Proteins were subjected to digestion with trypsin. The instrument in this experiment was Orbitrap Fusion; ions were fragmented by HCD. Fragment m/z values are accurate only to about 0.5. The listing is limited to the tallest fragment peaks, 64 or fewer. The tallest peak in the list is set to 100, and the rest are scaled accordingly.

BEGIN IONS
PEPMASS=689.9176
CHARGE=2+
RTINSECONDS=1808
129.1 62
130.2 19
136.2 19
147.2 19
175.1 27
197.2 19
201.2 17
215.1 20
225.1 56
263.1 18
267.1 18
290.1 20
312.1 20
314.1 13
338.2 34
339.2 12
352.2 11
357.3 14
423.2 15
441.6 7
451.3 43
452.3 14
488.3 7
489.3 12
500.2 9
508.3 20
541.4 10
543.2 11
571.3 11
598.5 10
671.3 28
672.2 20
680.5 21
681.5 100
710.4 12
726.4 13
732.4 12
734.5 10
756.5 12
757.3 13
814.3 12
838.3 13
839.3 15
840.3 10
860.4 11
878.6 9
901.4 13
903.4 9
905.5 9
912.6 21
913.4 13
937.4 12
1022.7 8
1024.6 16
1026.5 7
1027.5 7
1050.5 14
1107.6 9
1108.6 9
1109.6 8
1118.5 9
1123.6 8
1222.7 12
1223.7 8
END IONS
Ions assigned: 129.1 (a1) | 175.1 (y1) | 312.1 (y3-NH3) | 338.2 (b3-NH3) | 541.4 (y5) | 710.4 (b7) | 726.4 (y7) | 838.3 (b8) | 839.3 (y8) | 840.3 (y8 M+1) | 937.4 (b9) | 1022.7 (a10) | 1024.6 (y10) | 1050.5 (b10) | 1107.6 (b11) | 1123.6 (y11) | 1222.7 (y12) | 1223.7 (y12 M+1)
Peptide candidates: {"RVVGQLGQVLGPR": "firm, 99%"}
PTMs: none | Formula: C60H107N21O16 | Calculated mass: 1377.8205 Da | Precursor mass error: +0.1 ppm | Share of listed intensity explained: 28% | Bond coverage: 11 of 12 | Neutral mass: 1377.821 Da | Peptide ends: one end was not made by the enzyme | Order taken from the database: G4-Q5